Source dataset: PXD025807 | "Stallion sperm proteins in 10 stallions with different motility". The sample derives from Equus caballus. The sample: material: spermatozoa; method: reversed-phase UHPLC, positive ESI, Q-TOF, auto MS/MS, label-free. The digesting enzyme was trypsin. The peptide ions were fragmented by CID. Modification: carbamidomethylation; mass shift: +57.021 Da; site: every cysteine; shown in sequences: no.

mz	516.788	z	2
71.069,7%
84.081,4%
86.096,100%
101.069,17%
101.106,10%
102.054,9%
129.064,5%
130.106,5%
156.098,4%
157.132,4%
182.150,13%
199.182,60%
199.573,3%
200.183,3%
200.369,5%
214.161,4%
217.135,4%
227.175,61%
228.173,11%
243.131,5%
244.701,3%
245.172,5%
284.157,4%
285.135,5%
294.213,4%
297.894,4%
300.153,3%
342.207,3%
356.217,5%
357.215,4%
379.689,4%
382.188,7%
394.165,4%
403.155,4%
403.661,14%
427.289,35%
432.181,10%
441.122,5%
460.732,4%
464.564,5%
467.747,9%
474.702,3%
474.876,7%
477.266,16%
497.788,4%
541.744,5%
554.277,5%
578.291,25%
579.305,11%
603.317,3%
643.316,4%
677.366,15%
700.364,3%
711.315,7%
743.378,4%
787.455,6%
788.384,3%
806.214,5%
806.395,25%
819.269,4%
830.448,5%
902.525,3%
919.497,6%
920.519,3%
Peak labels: y5 578.291, y6 +V 677.366, y7 +E 806.395, y8 +L 919.497, b2 +IL 227.175, b3 +E 356.217, y7-H2O 788.384, a2 199.182, int(LE) 243.131, immonium K-NH3 84.081, immonium L/I 86.096, immonium K 101.106, immonium E 102.054
Peptide call: ILEVPYNGK [good, 95%]
Modified residues: none | Molecular formula: C48H77N11O14 | Backbone bonds with an ion: 4 of 8 | Observed mass: 1031.561 Da | Order taken from the database: P5-K9